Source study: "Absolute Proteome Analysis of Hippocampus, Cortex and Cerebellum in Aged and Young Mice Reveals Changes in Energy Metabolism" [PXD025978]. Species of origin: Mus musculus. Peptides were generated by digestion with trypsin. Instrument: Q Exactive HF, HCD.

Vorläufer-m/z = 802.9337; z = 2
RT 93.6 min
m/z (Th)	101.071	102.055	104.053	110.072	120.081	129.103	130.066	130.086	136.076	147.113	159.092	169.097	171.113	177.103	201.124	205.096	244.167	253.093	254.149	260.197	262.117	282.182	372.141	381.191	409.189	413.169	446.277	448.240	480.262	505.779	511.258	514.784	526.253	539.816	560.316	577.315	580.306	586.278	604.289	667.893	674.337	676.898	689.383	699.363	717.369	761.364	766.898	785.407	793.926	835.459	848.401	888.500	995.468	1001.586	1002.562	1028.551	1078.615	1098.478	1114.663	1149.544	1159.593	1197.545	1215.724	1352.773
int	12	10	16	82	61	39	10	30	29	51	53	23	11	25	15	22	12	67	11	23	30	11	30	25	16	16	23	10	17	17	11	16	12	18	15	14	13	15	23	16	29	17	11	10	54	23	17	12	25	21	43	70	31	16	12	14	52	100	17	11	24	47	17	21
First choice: HDHTLIPTIMWLK 99%
Mods: none; Bond coverage: 9 of 12; Protein match: Neuronal cell adhesion molecule (Nrcam, Q810U4); Precursor neutral mass: 1603.853 Da
Explained peaks: {"imm(M)": 104.053, "imm(H)": 110.072, "y1-H2O": 129.103, "y1-NH3": 130.086, "y1": 147.113, "imm(W)": 159.092, "b2": 253.093, "y2": 260.197, "b3-H2O": 372.141, "y3": 446.277, "b9-H2O^2+": 505.779, "b9^2+": 514.784, "y4": 577.315, "b10^2+": 580.306, "b5-H2O": 586.278, "b5": 604.289, "y11-H2O^2+": 667.893, "y11^2+": 676.898, "b6-H2O": 699.363, "b6": 717.369, "parent-H2O^2+": 793.926, "y7": 888.500, "y8": 1001.586, "b9": 1028.551, "y9": 1114.663, "b10": 1159.593, "y10": 1215.724, "y11": 1352.773}
Likely interfering peptide: GFGFVCFSSPEEATK, 2+, precursor 803.37. Ions: b2 205.096, b3 262.117, b4 409.189, y4 448.240, y6 674.337, y7 761.364, y8 848.401, y9 995.468, y10 1098.478, y11 1197.545